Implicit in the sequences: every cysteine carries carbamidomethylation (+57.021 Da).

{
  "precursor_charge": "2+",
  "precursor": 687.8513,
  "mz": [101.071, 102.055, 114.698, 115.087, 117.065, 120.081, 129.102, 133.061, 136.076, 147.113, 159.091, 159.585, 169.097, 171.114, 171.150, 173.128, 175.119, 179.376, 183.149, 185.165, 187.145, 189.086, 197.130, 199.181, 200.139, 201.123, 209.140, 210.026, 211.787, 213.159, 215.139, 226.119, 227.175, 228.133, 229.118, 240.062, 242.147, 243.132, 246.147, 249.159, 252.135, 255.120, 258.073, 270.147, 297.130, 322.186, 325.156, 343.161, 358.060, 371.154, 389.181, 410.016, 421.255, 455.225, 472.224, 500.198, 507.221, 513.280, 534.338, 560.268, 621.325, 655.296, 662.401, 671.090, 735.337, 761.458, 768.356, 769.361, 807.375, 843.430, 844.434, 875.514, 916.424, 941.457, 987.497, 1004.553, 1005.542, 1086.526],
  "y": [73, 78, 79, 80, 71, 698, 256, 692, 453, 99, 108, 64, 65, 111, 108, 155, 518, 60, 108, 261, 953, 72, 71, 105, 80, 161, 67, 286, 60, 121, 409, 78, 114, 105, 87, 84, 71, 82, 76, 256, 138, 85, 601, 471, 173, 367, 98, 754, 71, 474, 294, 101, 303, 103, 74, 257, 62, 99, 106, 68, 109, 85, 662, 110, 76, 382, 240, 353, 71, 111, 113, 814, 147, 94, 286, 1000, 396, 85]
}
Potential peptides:
1. [+27.9949]-DNIENVQIVFR	90%
Modifications: formylation on the N-terminus; Formula: C60H95N17O20; Precursor error: -4.3 ppm; Matched intensity: 48%; Backbone bonds with an ion: 9 of 10; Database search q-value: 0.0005; Order not fixed by the main ion series: D1-N2
Peak identities: 1004.553 [y8], 875.514 [y7], 343.161 [a3], 120.081 [imm F], 662.401 [y5], 258.073 [b2], 175.119 [y1], 371.154 [b3], 215.139 [int IE-CO], 761.458 [y6], 322.186 [y2], 421.255 [y3], 185.165 [int IV-CO], 500.198 [b4], 213.159 [int IV], 534.338 [y4], 228.133 [int NI], 240.062 [b2-H2O], 243.132 [int IE], 200.139 [int NI-CO], 102.055 [imm E], 101.071 [imm Q]

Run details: organism=Arabidopsis thaliana. The sample: strain: Col-0; material: root; treatment: biotin 150 µM, 1 h; extract: streptavidin pull-down of biotinylated proteins. Digestion: trypsin. Mass spectrometer used: Q Exactive HF. The software merged each recognised isotope cluster into one peak at charge 1.